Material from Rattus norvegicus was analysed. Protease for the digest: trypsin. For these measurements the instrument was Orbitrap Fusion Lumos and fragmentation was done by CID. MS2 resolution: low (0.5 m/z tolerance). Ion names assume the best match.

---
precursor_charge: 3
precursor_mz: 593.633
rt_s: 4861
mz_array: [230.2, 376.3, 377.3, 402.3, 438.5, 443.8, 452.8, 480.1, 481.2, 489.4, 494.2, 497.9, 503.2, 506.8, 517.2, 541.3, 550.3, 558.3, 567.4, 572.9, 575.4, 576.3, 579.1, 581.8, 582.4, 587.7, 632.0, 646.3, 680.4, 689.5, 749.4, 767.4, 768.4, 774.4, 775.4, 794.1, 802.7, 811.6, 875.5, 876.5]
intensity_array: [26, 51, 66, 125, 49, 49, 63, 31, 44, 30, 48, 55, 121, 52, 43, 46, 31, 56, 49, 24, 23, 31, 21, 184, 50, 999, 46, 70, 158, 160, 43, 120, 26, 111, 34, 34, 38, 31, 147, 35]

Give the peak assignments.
{"402.3": "y3", "517.2": "y4", "646.3": "y5", "774.4": "y6", "875.5": "y7", "438.5": "y7²⁺", "506.8": "y8²⁺", "550.3": "y9²⁺", "494.2": "b2", "680.4": "b4", "767.4": "b5", "452.8": "b6²⁺", "503.2": "b7²⁺", "567.4": "b8²⁺", "632.0": "b9²⁺", "689.5": "b10²⁺", "749.4": "b5-H2O", "587.7": "precursor-H2O³⁺", "768.4": "b5 M+1", "775.4": "y6 M+1", "876.5": "y7 M+1"}

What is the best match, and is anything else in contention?
[+229.1629]-TYSVSHTQEDLNR [almost certain]

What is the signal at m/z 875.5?
It is y7 at m/z 875.5: the last 7 residues (TQEDLNR), charge 1+.